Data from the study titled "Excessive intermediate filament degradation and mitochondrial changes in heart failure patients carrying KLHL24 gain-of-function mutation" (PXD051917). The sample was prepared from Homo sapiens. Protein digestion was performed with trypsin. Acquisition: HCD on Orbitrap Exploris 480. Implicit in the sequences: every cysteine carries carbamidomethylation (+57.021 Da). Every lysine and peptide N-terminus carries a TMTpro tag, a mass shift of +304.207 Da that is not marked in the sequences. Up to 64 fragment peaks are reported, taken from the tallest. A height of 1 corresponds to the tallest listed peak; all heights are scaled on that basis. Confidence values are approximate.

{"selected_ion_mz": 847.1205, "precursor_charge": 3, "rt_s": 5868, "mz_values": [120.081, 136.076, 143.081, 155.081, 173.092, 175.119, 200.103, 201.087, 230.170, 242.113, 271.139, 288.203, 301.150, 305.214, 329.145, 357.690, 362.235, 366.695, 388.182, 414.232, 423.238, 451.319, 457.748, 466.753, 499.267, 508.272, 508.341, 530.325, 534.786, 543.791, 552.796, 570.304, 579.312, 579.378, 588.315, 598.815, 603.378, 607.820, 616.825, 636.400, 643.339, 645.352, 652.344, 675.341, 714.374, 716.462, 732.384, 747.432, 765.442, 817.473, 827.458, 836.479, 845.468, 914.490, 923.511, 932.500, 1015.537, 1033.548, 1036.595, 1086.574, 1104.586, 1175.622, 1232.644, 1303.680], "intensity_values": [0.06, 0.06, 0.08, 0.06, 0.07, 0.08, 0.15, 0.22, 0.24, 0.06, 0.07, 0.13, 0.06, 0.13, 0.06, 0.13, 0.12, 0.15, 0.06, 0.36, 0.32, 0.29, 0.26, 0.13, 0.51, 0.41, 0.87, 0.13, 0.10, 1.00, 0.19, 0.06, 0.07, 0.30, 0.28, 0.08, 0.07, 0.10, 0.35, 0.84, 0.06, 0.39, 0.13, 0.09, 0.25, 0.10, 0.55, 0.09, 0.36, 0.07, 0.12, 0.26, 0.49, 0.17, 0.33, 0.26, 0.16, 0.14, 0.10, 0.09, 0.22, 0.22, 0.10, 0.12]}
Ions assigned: 508.341 y2 | 636.400 y4 | 732.384 b5 | 845.468 b6 | 645.352 b4 | 765.442 y5 | 923.511 y7 | 579.378 y3 | 451.319 y1 | 836.479 y6 | 932.500 b7 | 714.374 b5-H2O | 1175.622 b10 | 1104.586 b9 | 201.087 internal-AE | 914.490 b7-H2O | 1015.537 b8-H2O | 200.103 internal-AAG | 1033.548 b8 | 530.325 b3 | 305.214 whole tag | 362.235 b1 | 827.458 b6-H2O | 1303.680 b12 | 1232.644 b11 | 1036.595 y8 | 1086.574 b9-H2O | 747.432 y5-H2O | 143.081 internal-AA | 817.473 a6 | 173.092 internal-TA | 271.139 internal-AAGA | 329.145 internal-GAAE | 301.150 internal-TAAG | 155.081 internal-TA-H2O
ID: GPADSLSTAAGAAELSAEGAGK
Confidence: 99%
PTMs: only the fixed ones
Chemical formula: C95[13C]14H181N25[15N]4O39
Calculated mass: 2538.3423 Da
Intensity explained: 58%
Bond coverage: 19 of 21
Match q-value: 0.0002
Protein: Interferon regulatory factor 2-binding protein 2 (IRF2BP2, Q7Z5L9)
Residues: 268-289
Organism: Homo sapiens
Order not shown by the fragments: P2-A3, A13-E14